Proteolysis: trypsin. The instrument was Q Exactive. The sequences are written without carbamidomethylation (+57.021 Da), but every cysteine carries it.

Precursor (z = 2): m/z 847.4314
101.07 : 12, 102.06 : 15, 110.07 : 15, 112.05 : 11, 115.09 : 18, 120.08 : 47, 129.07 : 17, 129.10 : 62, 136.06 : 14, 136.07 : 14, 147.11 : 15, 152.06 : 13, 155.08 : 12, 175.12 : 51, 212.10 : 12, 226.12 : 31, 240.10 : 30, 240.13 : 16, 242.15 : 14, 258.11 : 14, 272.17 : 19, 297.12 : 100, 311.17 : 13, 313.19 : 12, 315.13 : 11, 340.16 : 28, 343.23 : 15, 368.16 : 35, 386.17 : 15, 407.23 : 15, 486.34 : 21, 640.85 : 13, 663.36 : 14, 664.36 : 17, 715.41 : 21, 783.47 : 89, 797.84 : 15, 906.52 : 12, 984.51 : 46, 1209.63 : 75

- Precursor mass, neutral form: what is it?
  Neutral mass: 1692.848 Da; formula: (m/z − 1.00728) × 2.

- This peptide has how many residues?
  Residues: 16.

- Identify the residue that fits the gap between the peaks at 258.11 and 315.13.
  Delta = 57.02; match: glycine (G) (residue mass 57.02).

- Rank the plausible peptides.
  1. EQGAVPQPGDNDVLVR: 99%

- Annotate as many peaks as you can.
  - y1, 175.12
- y4, 486.34
- y6, 715.41
- y9, 984.51
- y11, 1209.63
- b2, 258.11
- b3, 315.13
- b4, 386.17
- b2-H2O, 240.10
- b3-H2O, 297.12
- b4-H2O, 368.16
- a1, 102.06
- internal GA, 129.07
- internal PG, 155.08
- internal PQ, 226.12
- Imm-Q, 101.07

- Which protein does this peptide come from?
  Zinc-containing alcohol dehydrogenase (mig-6, Q7S0R4), residues 25 to 40.

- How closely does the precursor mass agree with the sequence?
  +3.0 ppm, based on a calculated m/z of 847.4288.

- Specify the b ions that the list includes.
  b2, b3 and b4.